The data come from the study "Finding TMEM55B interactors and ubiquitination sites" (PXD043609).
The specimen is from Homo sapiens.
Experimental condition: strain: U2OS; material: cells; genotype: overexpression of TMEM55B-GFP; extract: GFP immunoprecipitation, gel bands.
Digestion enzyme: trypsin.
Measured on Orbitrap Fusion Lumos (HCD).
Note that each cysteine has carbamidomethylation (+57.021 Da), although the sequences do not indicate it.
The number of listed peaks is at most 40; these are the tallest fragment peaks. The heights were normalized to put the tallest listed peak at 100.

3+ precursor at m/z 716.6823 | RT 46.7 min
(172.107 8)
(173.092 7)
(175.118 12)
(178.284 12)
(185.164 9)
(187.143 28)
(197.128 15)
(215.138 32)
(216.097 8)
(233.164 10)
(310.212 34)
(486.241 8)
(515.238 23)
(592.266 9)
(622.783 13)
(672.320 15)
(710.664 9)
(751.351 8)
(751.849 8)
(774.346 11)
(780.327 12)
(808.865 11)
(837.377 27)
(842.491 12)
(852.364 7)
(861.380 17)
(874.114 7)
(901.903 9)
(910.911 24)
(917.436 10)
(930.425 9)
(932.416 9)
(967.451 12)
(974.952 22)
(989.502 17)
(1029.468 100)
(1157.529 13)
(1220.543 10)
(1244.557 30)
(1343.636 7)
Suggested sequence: LTIFGN(deam)SAVSQPASSSNHSSR (confidence 98%)
Elemental formula: C89H142N28O34; Calculated mass: 2147.0243 Da; Mass error: +0.3 ppm; Explained intensity: 74%; Cleavages seen: 14 of 20; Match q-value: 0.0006; Protein match: E3 ubiquitin-protein ligase NEDD4 (NEDD4, P46934); Taxon: Homo sapiens; Residues whose order the peaks leave open: L1-T2, S7-A8, S15-N17, H18-S20
Peak annotations:
175.118  y1
486.241  y4
774.346  y7
861.380  y8
932.416  y9
1029.468  y10
515.238  y10^2
1157.529  y11
1244.557  y12
622.783  y12^2
1343.636  y13
672.320  y13^2
751.351  y15^2
808.865  y16^2
837.377  y17^2
910.911  y18^2
967.451  y19^2
215.138  b2
901.903  y18-18^2
197.128  b2-18
310.212  b3-18
187.143  a2
216.097  int(SQ)
751.849  y15^2+i